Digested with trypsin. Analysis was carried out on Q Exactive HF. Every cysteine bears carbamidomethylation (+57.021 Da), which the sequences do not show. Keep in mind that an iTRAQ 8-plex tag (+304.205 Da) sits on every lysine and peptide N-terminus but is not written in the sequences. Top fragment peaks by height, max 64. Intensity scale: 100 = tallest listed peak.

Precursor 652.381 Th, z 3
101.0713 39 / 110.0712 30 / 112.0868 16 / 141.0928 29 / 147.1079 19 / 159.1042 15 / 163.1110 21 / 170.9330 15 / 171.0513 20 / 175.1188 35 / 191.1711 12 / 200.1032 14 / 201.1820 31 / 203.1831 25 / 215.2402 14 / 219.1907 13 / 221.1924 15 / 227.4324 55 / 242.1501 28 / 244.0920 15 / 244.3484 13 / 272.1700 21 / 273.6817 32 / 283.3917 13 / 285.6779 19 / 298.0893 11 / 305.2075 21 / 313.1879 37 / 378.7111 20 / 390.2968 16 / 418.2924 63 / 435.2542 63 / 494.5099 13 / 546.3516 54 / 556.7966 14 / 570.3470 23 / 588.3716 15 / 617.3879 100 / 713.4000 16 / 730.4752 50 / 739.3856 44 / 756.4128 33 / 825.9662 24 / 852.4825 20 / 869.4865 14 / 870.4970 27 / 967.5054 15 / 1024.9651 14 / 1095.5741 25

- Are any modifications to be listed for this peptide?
  No modifications to list.

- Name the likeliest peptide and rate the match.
  LQALLQDLGEAARPR
Assignment confidence: 0.99

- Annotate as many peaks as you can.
  175.1188 y1, 272.1700 y2, 570.3470 y5, 285.6779 y5++, 756.4128 y7, 378.7111 y7++, 869.4865 y8, 435.2542 y8++, 556.7966 y10++, 418.2924 b1, 546.3516 b2, 617.3879 b3, 730.4752 b4, 739.3856 y7-NH3, 852.4825 y8-NH3, 967.5054 y9-NH3, 1095.5741 y10-NH3, 390.2968 a1, 200.1032 int. QA, 242.1501 int. LQ, 244.0920 int. QD, 313.1879 int. QAL, 101.0713 immonium Q, 112.0868 immonium R-NH3

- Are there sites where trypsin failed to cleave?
  Zero missed sites.

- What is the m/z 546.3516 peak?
  What appears at m/z 546.3516 is b2, namely the first 2 residues (LQ), charge 1+.